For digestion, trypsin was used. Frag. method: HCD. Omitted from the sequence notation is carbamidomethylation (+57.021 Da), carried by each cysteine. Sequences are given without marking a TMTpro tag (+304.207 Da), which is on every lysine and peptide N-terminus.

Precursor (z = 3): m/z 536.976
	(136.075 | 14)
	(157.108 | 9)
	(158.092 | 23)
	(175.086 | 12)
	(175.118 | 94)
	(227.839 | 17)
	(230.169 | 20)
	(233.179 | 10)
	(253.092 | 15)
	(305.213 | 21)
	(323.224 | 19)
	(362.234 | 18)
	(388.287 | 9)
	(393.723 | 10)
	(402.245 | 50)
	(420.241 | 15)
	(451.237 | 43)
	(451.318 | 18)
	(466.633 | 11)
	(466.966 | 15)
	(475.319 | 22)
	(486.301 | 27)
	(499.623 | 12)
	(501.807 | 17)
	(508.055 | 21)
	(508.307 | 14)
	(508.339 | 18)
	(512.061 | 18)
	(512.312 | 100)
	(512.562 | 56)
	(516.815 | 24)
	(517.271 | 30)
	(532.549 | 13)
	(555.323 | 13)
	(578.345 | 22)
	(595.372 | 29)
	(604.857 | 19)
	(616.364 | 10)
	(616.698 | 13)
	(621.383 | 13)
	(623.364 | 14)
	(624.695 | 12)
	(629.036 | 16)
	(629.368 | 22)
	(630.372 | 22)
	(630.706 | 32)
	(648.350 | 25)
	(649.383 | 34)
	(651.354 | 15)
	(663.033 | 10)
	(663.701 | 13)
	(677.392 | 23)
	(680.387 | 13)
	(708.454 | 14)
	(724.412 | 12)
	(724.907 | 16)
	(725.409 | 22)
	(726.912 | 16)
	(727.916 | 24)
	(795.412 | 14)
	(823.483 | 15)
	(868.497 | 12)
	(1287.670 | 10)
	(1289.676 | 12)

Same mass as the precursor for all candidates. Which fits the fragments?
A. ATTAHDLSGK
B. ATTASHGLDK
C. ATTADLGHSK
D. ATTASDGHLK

Answer: A

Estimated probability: 0.99
Peak labels: intact tag at 305.213; b5^2 at 393.723; b6^2 at 451.237; y1 at 451.318; y2 at 508.339; b3 at 578.345; y3 at 595.372; a4 at 621.383; b4 at 649.383; y4 at 708.454; y5 at 823.483